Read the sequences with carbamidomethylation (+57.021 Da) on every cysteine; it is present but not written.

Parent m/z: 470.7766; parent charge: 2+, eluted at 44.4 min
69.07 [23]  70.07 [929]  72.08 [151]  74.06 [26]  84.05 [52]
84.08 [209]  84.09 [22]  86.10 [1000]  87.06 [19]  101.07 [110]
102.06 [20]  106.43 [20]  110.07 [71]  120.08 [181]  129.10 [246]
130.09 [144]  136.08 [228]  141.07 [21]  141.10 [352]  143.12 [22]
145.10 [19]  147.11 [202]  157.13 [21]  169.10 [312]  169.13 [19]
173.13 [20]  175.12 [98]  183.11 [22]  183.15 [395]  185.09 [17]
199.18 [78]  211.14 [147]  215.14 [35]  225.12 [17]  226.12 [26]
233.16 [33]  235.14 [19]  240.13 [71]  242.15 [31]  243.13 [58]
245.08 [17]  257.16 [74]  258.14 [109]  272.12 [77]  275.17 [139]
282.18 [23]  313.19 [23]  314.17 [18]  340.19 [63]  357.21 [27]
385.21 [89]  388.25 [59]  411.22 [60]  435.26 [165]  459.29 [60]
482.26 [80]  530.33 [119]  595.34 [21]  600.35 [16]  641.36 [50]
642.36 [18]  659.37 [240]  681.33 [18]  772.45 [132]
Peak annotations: 147.11 y1; 275.17 y2; 388.25 y3; 459.29 y4; 530.33 y5; 659.37 y6; 772.45 y7; 435.26 y8++; 169.10 b2; 282.18 b3; 411.22 b4; 482.26 b5; 129.10 y1-H2O; 130.09 y1-NH3; 257.16 y2-H2O; 258.14 y2-NH3; 641.36 y6-H2O; 141.10 a2; 183.15 int(PI-CO); 211.14 int(PI); 215.14 int(IE-CO); 225.12 int(IE-H2O); 242.15 int(LQ); 243.13 int(IE); 272.12 int(EAA); 313.19 int(ALQ); 314.17 int(IEA); 340.19 int(PIE); 385.21 int(IEAA); 595.34 int(PIEAAL); 70.07 immonium P; 84.05 immonium E-H2O; 84.08 immonium K-NH3; 86.10 immonium L/I; 101.07 immonium Q; 102.06 immonium E
Match: APIEAALQK, 99%
Modifications: none | Error: -0.3 ppm | Intensity explained: 82% | Backbone bonds with an ion: 8 of 8 | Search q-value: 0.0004 | Observed mass: 939.539 Da

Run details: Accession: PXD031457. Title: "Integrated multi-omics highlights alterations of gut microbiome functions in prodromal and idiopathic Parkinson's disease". Sample conditions: organism: human gut metagenome; material: feces. Protein digestion was performed with trypsin. Spectrometer: Q Exactive HF.